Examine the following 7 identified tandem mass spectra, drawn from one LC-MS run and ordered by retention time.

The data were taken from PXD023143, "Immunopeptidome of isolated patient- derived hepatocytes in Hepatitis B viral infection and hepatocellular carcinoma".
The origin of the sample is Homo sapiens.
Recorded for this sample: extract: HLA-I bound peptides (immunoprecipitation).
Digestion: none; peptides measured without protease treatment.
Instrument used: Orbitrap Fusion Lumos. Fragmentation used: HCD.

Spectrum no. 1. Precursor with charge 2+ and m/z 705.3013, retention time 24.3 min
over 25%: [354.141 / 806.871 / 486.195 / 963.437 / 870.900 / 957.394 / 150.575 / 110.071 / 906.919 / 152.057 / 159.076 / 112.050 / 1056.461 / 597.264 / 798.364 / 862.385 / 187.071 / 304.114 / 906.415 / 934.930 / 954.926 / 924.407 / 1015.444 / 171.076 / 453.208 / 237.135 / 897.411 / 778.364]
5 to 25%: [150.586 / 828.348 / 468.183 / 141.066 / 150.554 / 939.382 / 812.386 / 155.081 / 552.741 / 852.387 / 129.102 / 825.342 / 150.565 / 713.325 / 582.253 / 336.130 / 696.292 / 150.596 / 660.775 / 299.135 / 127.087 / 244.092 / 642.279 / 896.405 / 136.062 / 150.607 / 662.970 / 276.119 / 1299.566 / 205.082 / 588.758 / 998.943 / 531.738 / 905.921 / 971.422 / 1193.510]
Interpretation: SEHVEDAGVHSGDA (firm)
Modifications: none
Precursor mass error: +1.8 ppm
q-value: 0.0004
Measured neutral mass: 1408.588 Da
Order not fixed by the main ion series: S1-E2, H10-G12
Annotation:
ion	m/z
imm H	110.071
y(2)-H2O	187.071
y(2)	205.082
y(3)-H2O	244.092
b(3)-H2O	336.130
b(3)	354.141
b(4)	453.208
y(5)-H2O	468.183
y(5)	486.195
b(5)	582.253
y(12)++	597.264
y(7)	642.279
b(13)++	660.775
precursor-H2O++	696.292
y(8)	713.325
b(8)	825.342
y(9)	828.348
b(9)	924.407
y(10)-H2O	939.382
y(10)	957.394
y(11)	1056.461
y(12)	1193.510

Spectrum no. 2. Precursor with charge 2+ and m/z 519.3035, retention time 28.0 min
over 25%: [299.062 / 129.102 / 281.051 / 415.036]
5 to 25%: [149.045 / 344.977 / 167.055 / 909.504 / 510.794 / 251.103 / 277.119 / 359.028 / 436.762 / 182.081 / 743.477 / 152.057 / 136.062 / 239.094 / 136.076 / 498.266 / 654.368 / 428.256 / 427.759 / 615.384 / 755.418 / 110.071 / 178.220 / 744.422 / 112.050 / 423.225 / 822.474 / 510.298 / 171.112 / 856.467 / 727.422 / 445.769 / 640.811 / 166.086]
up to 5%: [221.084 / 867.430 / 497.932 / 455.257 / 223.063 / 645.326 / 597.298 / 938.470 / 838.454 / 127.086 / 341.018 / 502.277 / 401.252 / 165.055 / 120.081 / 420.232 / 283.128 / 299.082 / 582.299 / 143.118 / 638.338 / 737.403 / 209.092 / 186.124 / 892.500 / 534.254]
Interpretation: KSGKTLKEF (firm)
Modifications: none
Precursor mass error: +0.7 ppm
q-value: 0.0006
Measured neutral mass: 1036.592 Da
Order not fixed by the main ion series: G3-K4, T5-L6
Annotation:
ion	m/z
imm F	120.081
y(1)	166.086
y(2)-H2O	277.119
b(4)	401.252
y(3)	423.225
b(8)-H2O++	427.759
b(8)-NH3++	428.256
b(8)++	436.762
y(8)++	455.257
precursor-H2O++	510.298
precursor-NH3++	510.794
b(6)	615.384
b(7)	743.477
y(7)	822.474
y(8)	909.504

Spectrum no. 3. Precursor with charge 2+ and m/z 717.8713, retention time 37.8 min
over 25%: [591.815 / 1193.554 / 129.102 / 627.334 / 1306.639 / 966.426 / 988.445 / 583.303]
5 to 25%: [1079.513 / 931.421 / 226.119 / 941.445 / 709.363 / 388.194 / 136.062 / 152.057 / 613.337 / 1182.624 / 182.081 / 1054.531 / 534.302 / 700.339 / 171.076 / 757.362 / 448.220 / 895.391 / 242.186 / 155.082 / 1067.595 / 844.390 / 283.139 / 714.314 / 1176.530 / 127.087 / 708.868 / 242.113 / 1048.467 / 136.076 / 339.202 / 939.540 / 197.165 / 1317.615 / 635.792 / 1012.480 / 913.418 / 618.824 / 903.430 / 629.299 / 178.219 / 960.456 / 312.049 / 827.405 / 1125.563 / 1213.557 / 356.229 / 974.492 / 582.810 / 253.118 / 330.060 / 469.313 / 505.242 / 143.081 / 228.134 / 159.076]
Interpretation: KLNIARNEQDAY (firm)
Modifications: none
Precursor mass error: +1.2 ppm
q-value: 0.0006
Measured neutral mass: 1433.728 Da
Order not fixed by the main ion series: R6-E8
Annotation:
ion	m/z
imm Y	136.076
y(1)	182.081
int LN	228.134
b(2)	242.186
y(2)	253.118
b(3)-NH3	339.202
b(3)	356.229
b(4)	469.313
b(9)++	534.302
b(10)-H2O++	582.810
b(10)-NH3++	583.303
b(10)++	591.815
b(11)-NH3++	618.824
b(11)++	627.334
precursor-H2O++	708.868
precursor-NH3++	709.363
y(7)	895.391
b(8)	939.540
y(8)	966.426
b(9)	1067.595
y(9)	1079.513
y(10)-NH3	1176.530
b(10)	1182.624
y(10)	1193.554
y(11)	1306.639

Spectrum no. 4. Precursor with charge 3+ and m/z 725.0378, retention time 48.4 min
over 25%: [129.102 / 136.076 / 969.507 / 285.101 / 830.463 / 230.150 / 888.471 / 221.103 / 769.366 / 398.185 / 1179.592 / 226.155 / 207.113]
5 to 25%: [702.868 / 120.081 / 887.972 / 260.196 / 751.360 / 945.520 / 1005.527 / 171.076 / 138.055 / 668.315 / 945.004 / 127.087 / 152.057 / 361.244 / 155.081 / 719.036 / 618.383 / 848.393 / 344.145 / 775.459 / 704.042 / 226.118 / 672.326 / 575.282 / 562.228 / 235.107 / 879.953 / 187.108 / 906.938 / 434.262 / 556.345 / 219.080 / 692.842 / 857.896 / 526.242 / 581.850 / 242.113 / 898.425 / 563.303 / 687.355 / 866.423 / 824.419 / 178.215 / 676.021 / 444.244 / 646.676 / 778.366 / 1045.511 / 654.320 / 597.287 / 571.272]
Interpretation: M[+15.9949]HLQAATPKGYEPDASVTKL (firm)
Modifications: oxidation on M1
Precursor mass error: +1.4 ppm
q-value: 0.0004
Measured neutral mass: 2172.092 Da
Order not fixed by the main ion series: G10-E12, P13-D14, A15-V17, K19-L20
Annotation:
ion	m/z
imm Y	136.076
int SV	187.108
b(2)-CH4SO	221.103
int PK	226.155
int TK	230.150
y(2)	260.196
b(2)	285.101
y(3)	361.244
b(3)	398.185
b(4)	526.242
int PDASVT	571.272
int PKGYE	575.282
b(5)	597.287
y(6)	618.383
b(6)	668.315
b(12)++	672.326
y(19)+++	676.021
y(13)++	702.868
precursor-H2O+++	719.036
b(7)-H2O	751.360
b(7)	769.366
b(14)++	778.366
y(16)++	824.419
y(8)	830.463
b(8)-H2O	848.393
b(8)	866.423
y(17)-NH3++	879.953
y(17)++	888.471
b(17)-NH3++	898.425
b(17)++	906.938
y(18)++	945.004
y(11)	1179.592
Likely co-fragmented peptide: AM[+15.9949]TNQILVEKSVT (2+), giving b(2) 219.080, y(4) 434.262, b(5) 562.228, y(5) 563.303, y(7) 775.459

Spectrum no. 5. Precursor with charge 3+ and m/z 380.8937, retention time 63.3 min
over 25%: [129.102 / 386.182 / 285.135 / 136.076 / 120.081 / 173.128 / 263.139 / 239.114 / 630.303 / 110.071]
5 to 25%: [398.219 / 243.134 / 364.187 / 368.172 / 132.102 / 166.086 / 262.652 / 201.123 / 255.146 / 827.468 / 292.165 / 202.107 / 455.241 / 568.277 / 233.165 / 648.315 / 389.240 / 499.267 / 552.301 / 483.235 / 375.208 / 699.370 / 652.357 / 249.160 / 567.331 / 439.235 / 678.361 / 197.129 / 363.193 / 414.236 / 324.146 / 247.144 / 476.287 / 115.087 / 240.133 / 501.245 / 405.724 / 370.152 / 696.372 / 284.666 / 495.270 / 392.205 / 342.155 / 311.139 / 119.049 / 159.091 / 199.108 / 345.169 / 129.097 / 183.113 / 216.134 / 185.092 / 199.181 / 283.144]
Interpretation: ISLKFYKEL (firm)
Modifications: none
Precursor mass error: +0.2 ppm
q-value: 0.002
Measured neutral mass: 1139.659 Da
Order not fixed by the main ion series: I1-S2, K7-E8
Annotation:
ion	m/z
imm F	120.081
y(1)	132.102
imm Y	136.076
a(2)	173.128
b(2)-H2O	183.113
b(2)	201.123
y(2)-H2O	243.134
y(3)	389.240
y(6)-NH3++	405.724
y(6)++	414.236
int KFY	439.235
int SLKF	476.287
y(4)	552.301
int KFYK	567.331
int FYKE	568.277
y(5)	699.370
y(6)	827.468

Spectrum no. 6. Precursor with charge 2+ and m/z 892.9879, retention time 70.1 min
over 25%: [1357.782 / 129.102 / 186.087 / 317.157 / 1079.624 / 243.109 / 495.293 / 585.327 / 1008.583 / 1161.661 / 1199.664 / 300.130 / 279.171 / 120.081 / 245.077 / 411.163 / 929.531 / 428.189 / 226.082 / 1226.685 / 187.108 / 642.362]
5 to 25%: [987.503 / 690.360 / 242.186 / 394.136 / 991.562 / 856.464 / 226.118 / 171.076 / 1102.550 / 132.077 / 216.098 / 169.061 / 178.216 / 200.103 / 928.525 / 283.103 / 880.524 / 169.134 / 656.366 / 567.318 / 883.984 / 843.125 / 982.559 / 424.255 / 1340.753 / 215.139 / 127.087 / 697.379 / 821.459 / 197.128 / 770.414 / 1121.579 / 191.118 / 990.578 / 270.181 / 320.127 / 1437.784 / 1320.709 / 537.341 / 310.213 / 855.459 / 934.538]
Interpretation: GQNQPVLNITNKQAFI (good)
Modifications: none
Precursor mass error: +1.8 ppm
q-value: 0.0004
Measured neutral mass: 1783.961 Da
Order not fixed by the main ion series: G1-Q2, P5-V6, L7-N8, T10-A14, F15-I16
Annotation:
ion	m/z
imm F	120.081
b(2)-NH3	169.061
b(2)	186.087
y(2)	279.171
b(3)-NH3	283.103
b(3)	300.130
int PVL	310.213
b(4)-NH3	411.163
int PVLN	424.255
b(4)	428.189
int PVLNI	537.341
y(7)	821.459
precursor-H2O++	883.984
y(8)	934.538
y(10)	1161.661
y(12)-NH3	1340.753
y(12)	1357.782
Likely co-fragmented peptide: DELKVAQAPWKAVNTL (2+), giving b(2) 245.077, b(5) 585.327, b(6) 656.366, b(8) 855.459, y(8) 928.525

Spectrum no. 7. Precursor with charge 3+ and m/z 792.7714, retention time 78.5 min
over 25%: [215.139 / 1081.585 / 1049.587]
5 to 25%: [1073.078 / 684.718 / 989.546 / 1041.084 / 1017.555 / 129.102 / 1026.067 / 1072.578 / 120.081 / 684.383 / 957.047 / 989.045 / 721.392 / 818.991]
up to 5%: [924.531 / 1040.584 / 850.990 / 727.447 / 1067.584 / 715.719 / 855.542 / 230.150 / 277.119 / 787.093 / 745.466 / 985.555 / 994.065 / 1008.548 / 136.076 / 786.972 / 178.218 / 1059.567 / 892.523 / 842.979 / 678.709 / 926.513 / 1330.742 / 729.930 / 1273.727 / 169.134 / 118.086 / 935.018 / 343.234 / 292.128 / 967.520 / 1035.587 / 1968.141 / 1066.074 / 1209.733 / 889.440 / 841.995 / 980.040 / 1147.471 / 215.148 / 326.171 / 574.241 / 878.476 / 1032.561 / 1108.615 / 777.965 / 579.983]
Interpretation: TKIIRDKGTM[+15.9949]LGKIEFEGQPV (firm)
Modifications: oxidation on M10
Precursor mass error: +1.7 ppm
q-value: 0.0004
Measured neutral mass: 2375.292 Da
Order not fixed by the main ion series: T1-K2, I4-D6, G8-L11, I14-E15
Annotation:
ion	m/z
y(1)	118.086
imm F	120.081
y(2)	215.139
b(2)	230.150
int EF	277.119
y(3)-NH3	326.171
b(3)	343.234
b(6)	727.447
b(13)++	729.930
precursor-NH3+++	787.093
b(15)++	850.990
b(7)	855.542
b(16)++	924.531
b(17)-H2O++	980.040
b(17)++	989.045
b(17)++ M+1	989.546
b(18)-H2O++	1008.548
b(18)++	1017.555
b(19)-H2O++	1072.578
b(19)-NH3++	1073.078
b(19)++	1081.585
b(11)-CH4SO	1209.733
b(11)	1273.727
b(12)	1330.742